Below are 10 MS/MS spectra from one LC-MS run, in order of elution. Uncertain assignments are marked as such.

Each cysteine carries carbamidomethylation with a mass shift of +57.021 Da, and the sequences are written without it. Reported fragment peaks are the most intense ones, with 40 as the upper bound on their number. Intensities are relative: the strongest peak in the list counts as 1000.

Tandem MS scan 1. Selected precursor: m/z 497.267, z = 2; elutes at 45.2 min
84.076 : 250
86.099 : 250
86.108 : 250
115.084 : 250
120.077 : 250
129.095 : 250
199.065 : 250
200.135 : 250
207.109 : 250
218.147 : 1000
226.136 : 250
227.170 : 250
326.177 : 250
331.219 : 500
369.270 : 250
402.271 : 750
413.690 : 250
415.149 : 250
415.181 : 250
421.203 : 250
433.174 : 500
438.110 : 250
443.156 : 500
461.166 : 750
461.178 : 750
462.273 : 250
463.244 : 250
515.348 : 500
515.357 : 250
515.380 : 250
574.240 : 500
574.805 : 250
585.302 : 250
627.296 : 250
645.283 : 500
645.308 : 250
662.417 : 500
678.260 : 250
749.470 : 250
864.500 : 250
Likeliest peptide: EDSFLAIAK
Chance of being right: 0.99
Elemental formula: C45H72N10O15
Calculated mass: 992.5179 Da
Intensity explained: 34%
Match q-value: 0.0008
Order taken from the database: E1-D2, A6-I7, A8-K9
Explained peaks: y(2) (218.147); y(4) (402.271); b(4)-H2O (461.166); b(5)-H2O (574.240); b(6)-H2O (645.283); y(6) (662.417); imm(L/I) (86.099); y(5) (515.357); y(7) (749.470)

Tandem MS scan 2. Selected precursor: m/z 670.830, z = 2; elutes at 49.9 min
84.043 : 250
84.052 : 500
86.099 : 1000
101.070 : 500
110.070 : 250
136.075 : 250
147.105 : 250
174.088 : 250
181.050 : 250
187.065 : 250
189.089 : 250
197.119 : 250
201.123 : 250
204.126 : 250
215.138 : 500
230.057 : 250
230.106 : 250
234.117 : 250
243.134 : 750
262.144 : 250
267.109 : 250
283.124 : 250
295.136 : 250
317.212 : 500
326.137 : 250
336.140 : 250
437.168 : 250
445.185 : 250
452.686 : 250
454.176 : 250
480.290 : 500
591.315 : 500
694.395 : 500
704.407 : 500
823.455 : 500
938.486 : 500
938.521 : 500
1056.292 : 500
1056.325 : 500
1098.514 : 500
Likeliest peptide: EICSFILESSR
Chance of being right: 0.90
Elemental formula: C57H93N15O20S
Calculated mass: 1339.6442 Da
Intensity explained: 29%
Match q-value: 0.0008
Order taken from the database: E1-I2, S4-F5, L7-R11
Explained peaks: imm(L/I) (86.099); b(2) (243.134); a(2) (215.138); y(5) (591.315); y(6) (704.407); y(8) (938.486); y(9) (1098.514)

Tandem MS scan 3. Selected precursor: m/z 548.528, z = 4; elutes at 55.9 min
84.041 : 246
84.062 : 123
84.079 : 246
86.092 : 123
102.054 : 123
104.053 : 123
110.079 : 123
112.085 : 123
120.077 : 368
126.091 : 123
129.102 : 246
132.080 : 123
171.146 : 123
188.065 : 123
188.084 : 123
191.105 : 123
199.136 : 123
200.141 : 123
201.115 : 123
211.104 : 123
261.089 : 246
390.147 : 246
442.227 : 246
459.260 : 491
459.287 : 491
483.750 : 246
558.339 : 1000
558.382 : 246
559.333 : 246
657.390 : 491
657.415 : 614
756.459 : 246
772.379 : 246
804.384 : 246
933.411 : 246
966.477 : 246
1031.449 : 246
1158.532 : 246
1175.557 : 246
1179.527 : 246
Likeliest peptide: MEEINREEFQEVVVNIGR
Chance of being right: 0.90
Elemental formula: C93H151N27O32S
Calculated mass: 2190.0739 Da
Intensity explained: 33%
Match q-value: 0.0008
Order taken from the database: M1-E2, E3-E8, F9-E11, N15-R18
Explained peaks: y(5) (558.339); y(6) (657.415); y(4) (459.260); b(2) (261.089); y(7) (756.459); b(8) (1031.449); imm(E) (102.054); imm(M) (104.053); imm(R-NH3) (112.085)

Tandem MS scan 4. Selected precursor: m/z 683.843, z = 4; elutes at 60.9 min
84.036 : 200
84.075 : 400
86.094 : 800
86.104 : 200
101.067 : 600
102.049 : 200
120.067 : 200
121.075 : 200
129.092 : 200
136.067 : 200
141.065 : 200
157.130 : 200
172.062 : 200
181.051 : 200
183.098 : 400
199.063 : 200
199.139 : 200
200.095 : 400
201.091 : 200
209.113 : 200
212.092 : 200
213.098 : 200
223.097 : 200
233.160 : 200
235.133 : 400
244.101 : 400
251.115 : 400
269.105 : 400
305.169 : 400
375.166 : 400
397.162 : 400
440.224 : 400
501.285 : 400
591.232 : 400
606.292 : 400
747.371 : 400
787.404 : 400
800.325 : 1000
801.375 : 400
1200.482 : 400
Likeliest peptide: VYANEGIAQVVFLQGDEVCDQSYK
Chance of being right: 0.60
Other possibilities: other (prob. 0.40)
Explained peaks: y(6) (800.325); imm(L/I) (86.094); b(7) (747.371); b(8)-NH3 (801.375); y(10) (1200.482)

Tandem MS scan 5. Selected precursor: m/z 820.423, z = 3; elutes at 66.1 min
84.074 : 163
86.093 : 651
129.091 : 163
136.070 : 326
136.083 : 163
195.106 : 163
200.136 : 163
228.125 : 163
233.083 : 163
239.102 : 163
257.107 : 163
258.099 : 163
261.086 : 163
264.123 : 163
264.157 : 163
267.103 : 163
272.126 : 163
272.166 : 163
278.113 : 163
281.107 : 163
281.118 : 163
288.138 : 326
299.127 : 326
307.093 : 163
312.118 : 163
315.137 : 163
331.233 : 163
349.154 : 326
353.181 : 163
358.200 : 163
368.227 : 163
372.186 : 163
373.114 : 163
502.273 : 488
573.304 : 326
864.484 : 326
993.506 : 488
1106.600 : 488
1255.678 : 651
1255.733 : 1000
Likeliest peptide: ASFTLAGGGSGVAYNIEEFQELAK
Chance of being right: 0.60
Other possibilities: other (prob. 0.40)
Explained peaks: b(5)-H2O (502.273); y(8) (993.506); b(3)-H2O (288.138); b(6)-H2O (573.304); y(3) (331.233)

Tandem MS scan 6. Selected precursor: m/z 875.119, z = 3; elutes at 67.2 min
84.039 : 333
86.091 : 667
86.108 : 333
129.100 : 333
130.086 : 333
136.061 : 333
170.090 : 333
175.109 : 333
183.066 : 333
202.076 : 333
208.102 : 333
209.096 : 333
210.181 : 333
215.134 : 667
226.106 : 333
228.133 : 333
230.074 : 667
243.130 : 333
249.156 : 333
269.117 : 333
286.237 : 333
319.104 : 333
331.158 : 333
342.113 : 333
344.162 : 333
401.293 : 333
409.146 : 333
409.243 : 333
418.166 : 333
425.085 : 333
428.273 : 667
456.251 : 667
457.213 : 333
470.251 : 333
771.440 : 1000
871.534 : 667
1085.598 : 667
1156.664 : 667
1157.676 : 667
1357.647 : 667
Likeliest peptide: NNILGQSGSYAM[+15.9949]SQANTVQQNILR
Chance of being right: 0.60
Other possibilities: other (prob. 0.40)
Explained peaks: y(6) (771.440); y(9) (1085.598); y(10) (1156.664); y(10) M+1 (1157.676); y(3) (401.293)

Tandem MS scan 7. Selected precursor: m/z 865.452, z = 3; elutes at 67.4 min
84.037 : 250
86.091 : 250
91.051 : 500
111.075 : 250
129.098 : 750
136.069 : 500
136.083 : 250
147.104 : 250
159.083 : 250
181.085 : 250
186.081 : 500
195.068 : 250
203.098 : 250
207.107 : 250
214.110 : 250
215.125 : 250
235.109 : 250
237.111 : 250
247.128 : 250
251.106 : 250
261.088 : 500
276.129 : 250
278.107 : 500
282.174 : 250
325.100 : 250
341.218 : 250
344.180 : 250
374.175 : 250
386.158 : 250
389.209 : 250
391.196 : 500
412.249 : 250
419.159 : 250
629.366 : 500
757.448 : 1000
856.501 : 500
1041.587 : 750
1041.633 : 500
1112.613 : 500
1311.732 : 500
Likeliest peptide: YNILAQSGSFAMAQANAVQQNVLR
Chance of being right: 0.90
Elemental formula: C112H180N34O35S
Calculated mass: 2593.3071 Da
Intensity explained: 29%
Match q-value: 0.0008
Order taken from the database: Y1-I3, L4-M12, A13-Q14, N16-A17, V18-Q19, Q20-R24
Explained peaks: y(9) (1041.587); b(2)-NH3 (261.088); b(3) (391.196); y(5) (629.366); y(7) (856.501); y(10) (1112.613); y(12) (1311.732); internal NIL (341.218); b(3)-NH3 (374.175)

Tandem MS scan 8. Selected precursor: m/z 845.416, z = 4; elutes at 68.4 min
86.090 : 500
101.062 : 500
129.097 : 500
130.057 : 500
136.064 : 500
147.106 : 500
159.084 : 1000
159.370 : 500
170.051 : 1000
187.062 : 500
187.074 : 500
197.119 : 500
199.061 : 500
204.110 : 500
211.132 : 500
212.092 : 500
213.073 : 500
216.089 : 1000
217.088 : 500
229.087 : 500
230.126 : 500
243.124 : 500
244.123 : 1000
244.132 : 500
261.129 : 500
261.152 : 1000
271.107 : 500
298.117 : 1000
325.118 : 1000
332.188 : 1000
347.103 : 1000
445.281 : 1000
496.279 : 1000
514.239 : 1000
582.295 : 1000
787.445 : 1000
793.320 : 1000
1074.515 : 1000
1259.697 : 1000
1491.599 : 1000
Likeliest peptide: GELCGEFPLAVWQTGSGTQTNMNLNEVIANK
Chance of being right: 0.60
Other possibilities: other (prob. 0.40)
Explained peaks: y(2) (261.152); y(3) (332.188); internal CGE (347.103); y(4) (445.281); y(7) (787.445); b(7) (793.320); b(10) (1074.515); b(2) (187.074); y(2)-NH3 (244.132)

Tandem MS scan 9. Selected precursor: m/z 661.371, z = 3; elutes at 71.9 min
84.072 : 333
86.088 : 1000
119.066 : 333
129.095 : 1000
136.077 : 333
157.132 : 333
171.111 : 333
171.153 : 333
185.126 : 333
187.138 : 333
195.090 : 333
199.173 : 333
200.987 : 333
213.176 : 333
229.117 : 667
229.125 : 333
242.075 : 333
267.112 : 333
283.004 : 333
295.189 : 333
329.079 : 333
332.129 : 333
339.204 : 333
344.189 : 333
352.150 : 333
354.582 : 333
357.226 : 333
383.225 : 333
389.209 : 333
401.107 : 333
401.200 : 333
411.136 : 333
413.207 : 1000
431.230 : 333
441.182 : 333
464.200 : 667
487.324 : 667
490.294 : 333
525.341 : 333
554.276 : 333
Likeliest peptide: [-17.0265]-QTDLIVEVSQTNAIINIK
Chance of being right: 0.60
Other possibilities: other (prob. 0.40)
Explained peaks: y(4) (487.324); b(5) (554.276)

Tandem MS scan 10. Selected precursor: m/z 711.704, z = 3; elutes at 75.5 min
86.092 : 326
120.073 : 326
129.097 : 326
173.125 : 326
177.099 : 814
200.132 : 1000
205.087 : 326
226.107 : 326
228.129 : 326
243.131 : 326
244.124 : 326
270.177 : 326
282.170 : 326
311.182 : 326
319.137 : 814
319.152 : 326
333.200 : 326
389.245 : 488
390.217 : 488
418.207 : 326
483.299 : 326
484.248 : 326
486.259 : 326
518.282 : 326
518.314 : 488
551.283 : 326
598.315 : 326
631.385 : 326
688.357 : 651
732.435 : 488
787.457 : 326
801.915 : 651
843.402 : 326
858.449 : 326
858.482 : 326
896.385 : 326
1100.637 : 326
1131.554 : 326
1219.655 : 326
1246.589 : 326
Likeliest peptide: GFNVIGVSIDSEQVHFAWK
Chance of being right: 0.90
Elemental formula: C99H145N25O28
Calculated mass: 2132.0691 Da
Intensity explained: 21%
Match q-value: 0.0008
Order taken from the database: G1-N3, G6-I9, S11-V14, H15-K19
Explained peaks: b(3) (319.137); y(5) (688.357); y(14)^2 (801.915); b(4) (418.207); y(15)^2 (858.449); y(9) (1131.554); y(10) (1246.589)

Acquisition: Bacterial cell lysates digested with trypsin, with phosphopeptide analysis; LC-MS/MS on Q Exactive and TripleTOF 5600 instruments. Experimental condition: organism: Helicobacter pylori. Cleaved with trypsin.